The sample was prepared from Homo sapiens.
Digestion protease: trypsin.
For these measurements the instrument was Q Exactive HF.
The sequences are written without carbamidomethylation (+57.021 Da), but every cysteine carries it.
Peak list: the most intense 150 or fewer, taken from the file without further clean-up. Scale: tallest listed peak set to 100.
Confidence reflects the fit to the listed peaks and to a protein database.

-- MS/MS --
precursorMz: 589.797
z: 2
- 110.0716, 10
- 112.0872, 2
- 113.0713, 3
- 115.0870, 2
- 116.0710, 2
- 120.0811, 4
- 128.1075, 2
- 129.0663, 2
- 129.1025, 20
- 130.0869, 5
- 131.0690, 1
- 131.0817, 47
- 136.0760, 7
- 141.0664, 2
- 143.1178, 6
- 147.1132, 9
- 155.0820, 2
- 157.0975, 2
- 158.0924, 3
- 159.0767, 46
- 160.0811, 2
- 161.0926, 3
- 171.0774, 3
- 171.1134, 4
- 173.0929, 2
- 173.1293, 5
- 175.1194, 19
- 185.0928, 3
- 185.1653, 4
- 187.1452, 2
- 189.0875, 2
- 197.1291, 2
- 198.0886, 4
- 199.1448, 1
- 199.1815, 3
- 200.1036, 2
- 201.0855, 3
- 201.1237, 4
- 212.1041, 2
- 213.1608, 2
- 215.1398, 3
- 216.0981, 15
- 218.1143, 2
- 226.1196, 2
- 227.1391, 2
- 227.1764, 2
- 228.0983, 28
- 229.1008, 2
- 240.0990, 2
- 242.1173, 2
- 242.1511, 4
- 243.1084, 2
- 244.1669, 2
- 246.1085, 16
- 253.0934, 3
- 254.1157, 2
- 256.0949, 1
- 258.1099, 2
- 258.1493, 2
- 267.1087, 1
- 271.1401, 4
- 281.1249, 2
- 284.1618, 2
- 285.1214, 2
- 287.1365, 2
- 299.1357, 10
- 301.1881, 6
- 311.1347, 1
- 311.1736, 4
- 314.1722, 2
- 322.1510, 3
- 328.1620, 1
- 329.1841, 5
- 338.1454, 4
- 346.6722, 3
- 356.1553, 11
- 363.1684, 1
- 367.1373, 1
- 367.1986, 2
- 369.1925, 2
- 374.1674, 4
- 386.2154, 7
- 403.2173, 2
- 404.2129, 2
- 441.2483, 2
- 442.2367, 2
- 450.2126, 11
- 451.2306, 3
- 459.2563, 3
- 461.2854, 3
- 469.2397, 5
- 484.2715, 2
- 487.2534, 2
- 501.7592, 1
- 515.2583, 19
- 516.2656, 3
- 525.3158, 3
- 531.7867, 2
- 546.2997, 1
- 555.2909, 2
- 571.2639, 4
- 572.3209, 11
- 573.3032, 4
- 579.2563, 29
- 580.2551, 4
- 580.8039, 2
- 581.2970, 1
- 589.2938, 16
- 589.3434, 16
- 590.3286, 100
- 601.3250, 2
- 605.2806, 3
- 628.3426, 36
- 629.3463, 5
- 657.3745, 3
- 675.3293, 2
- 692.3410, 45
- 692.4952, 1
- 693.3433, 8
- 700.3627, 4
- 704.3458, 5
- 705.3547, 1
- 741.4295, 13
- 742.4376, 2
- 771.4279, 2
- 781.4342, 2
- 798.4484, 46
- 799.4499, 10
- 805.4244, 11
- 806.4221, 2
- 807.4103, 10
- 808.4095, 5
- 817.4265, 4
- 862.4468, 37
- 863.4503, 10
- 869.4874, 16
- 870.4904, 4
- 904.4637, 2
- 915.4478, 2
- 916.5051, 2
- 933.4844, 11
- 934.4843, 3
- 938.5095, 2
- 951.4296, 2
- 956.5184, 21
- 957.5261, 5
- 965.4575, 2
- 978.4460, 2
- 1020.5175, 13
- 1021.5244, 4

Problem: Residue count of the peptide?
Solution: Its length is 11 residues.

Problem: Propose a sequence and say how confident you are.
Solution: SASAGLLEQM[Oxidation]R
Certainty: firm

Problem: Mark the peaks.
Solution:
mz,ion
112.0872,immonium R-NH3
129.0663,int(AG)
131.0817,a2+
141.0664,b2-H2O+
143.1178,int(GL-CO)
158.0924,y1-NH3+
159.0767,b2+
160.0811,b2+ iso1
171.1134,int(GL)
175.1194,y1+
198.0886,int(SAG-H2O)
199.1815,int(LL-CO)
216.0981,int(SAG)
218.1143,a3+
227.1764,int(LL)
228.0983,b3-H2O+
229.1008,b3-H2O+ iso1
240.0990,int(EQ-H2O)
242.1511,int(AGL)
246.1085,b3+
258.1099,int(EQ)
287.1365,int(ASAG)
299.1357,b4-H2O+
322.1510,y2+
329.1841,int(SAGL)
346.6722,y5++
356.1553,b5-H2O+
374.1674,b5+
386.2154,y3-CH4SO+
403.2173,y6++
450.2126,y3+
459.2563,a6+
469.2397,b6-H2O+
487.2534,b6+
501.7592,y9-H2O++
515.2583,y4-CH4SO+
516.2656,y4-CH4SO+ iso1
579.2563,y4+
580.2551,y4+ iso1
628.3426,y5-CH4SO+
629.3463,y5-CH4SO+ iso1
692.3410,y5+
693.3433,y5+ iso1
741.4295,y6-CH4SO+
742.4376,y6-CH4SO+ iso1
798.4484,y7-CH4SO+
799.4499,y7-CH4SO+ iso1
805.4244,y6+
806.4221,y6+ iso1
862.4468,y7+
863.4503,y7+ iso1
869.4874,y8-CH4SO+
870.4904,y8-CH4SO+ iso1
933.4844,y8+
934.4843,y8+ iso1
956.5184,y9-CH4SO+
957.5261,y9-CH4SO+ iso1
1020.5175,y9+
1021.5244,y9+ iso1

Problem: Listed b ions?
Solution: b2, b3, b5 and b6.

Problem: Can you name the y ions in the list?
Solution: y1, y2, y3, y4, y5, y6, y7, y8 and y9.

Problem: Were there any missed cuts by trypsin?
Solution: Missed sites: 0.

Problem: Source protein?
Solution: Laminin subunit alpha-3 (LAMA3, Q16787), residues 1851 to 1861.